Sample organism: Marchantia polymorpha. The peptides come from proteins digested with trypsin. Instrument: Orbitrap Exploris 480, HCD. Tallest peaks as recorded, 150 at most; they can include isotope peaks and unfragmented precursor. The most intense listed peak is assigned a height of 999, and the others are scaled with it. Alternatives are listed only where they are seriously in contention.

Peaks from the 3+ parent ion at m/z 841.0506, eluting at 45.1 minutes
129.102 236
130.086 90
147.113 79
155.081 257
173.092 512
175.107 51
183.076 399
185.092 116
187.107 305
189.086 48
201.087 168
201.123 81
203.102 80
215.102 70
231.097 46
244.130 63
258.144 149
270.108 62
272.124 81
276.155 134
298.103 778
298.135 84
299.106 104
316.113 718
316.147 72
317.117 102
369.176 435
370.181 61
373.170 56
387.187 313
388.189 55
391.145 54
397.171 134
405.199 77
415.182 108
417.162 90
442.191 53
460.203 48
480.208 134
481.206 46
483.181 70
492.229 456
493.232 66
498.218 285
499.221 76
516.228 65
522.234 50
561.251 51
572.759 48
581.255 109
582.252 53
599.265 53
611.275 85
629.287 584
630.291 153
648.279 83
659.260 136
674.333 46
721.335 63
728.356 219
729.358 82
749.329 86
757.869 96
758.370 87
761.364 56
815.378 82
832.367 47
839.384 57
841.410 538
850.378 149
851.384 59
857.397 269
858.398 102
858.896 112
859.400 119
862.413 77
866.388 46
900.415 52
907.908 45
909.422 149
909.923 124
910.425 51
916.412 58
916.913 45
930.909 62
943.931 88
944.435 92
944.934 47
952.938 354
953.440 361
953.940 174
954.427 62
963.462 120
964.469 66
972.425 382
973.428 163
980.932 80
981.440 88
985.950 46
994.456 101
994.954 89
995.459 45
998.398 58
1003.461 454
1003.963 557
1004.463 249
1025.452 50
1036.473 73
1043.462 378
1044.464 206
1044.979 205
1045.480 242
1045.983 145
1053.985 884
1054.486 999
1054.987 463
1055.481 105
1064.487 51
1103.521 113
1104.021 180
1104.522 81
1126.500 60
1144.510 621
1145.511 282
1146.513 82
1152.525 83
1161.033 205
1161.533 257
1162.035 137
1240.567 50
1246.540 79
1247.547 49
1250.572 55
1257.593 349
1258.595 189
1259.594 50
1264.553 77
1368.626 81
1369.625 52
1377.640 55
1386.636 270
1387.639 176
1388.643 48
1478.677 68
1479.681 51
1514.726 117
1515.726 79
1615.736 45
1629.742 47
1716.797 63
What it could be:
- EADVTTSTSDKELTADEVHSEEK: high
Modified residues: none
Precursor mass error: -2.0 ppm
Bond coverage: 21 of 22
Protein: Uncharacterized protein (MARPO_0081s0068, A0A2R6WKH0)
Measured neutral mass: 2520.130 Da
Stretches of unproven order: E1-A2
Matched peaks: y1-H2O at 129.102; y1-NH3 at 130.086; y1 at 147.113; a2 at 173.092; b2-H2O at 183.076; internal DV-CO at 187.107; internal TS at 189.086; b2 at 201.087; internal VT at 201.123; y3^2 at 203.102; internal DV at 215.102; internal DK at 244.130; y2-H2O at 258.144; y2 at 276.155; b3-H2O at 298.103; b3-H2O+i at 299.106; b3 at 316.113; internal DVT at 316.147; b3+i at 317.117; internal DKE at 373.170; y3-H2O at 387.187; y3-H2O+i at 388.189; internal STSD at 391.145; b4-H2O at 397.171; y3 at 405.199; b4 at 415.182; internal TADE at 417.162; internal SDKE at 460.203; internal DEVH at 481.206; internal HSEE at 483.181; y4 at 492.229; y4+i at 493.232; b5-H2O at 498.218; b5-H2O+i at 499.221; b5 at 516.228; y9^2 at 522.234; y10^2 at 572.759; b6-H2O at 599.265; y5-H2O at 611.275; y5 at 629.287; y5+i at 630.291; y6 at 728.356; y6+i at 729.358; y13^2 at 757.869; y13^2+i at 758.370; y14^2 at 815.378; y7-H2O at 839.384; y15-NH3^2 at 850.378; y7 at 857.397; y7+i at 858.398; y16-H2O^2 at 900.415; y16^2 at 909.422; y16^2+i at 909.923; y16^2+2i at 910.425; y17-H2O^2 at 943.931; y17-H2O^2+i at 944.435; y17-H2O^2+2i at 944.934; y17^2 at 952.938; y17^2+i at 953.440; y17^2+2i at 953.940; y8 at 972.425; y8+i at 973.428; y18-H2O^2 at 994.456; y18-H2O^2+i at 994.954; y18-H2O^2+2i at 995.459; y18^2 at 1003.461; y18^2+i at 1003.963; y18^2+2i at 1004.463; y9-H2O at 1025.452; y9 at 1043.462; y9+i at 1044.464; y19-H2O^2 at 1044.979; y19-H2O^2+i at 1045.480; y19-H2O^2+2i at 1045.983; y19^2 at 1053.985; y19^2+i at 1054.486; y19^2+2i at 1054.987; y19^2+3i at 1055.481; y20^2 at 1103.521; y20^2+i at 1104.021; y20^2+2i at 1104.522; y10-H2O at 1126.500; y10 at 1144.510; y10+i at 1145.511; y10+2i at 1146.513; y21-NH3^2 at 1152.525; y21^2 at 1161.033; y21^2+i at 1161.533; y21^2+2i at 1162.035; y11-NH3 at 1240.567; b12-H2O at 1246.540; b12-H2O+i at 1247.547; y11 at 1257.593; y11+i at 1258.595; y11+2i at 1259.594; b12 at 1264.553; y12-H2O at 1368.626; y12-H2O+i at 1369.625; b13 at 1377.640; y12 at 1386.636; y12+i at 1387.639; y12+2i at 1388.643; b14 at 1478.677; b14+i at 1479.681; y13 at 1514.726; y13+i at 1515.726; y15 at 1716.797